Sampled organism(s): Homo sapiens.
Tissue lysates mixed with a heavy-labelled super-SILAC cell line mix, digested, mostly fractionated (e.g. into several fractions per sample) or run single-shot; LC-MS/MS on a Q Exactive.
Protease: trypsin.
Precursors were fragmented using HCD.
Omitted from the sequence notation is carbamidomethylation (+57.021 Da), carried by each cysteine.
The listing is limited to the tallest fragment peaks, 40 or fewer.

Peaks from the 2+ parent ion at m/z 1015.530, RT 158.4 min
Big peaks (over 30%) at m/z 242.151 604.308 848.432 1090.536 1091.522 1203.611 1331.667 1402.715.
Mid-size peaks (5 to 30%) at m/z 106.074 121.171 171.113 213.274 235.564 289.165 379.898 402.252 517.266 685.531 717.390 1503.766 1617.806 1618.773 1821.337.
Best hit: AVLQNTAQINQMLSDLNR isolated at M+1, probability 0.40; else AVLQ(deam)NTAQINQMLSDLNR, probability 0.35; else AVLQN(deam)TAQINQMLSDLNR, probability 0.15
Precursor neutral mass: 2029.045 Da (M+1 peak)
Marked peaks (first sequence): 171.113 b2, 242.151 LQ internal, 289.165 y2, 402.252 y3, 604.308 y5, 717.390 y6, 848.432 y7, 1090.536 y9, 1203.611 y10, 1331.667 y11, 1402.715 y12, 1503.766 y13, 1617.806 y14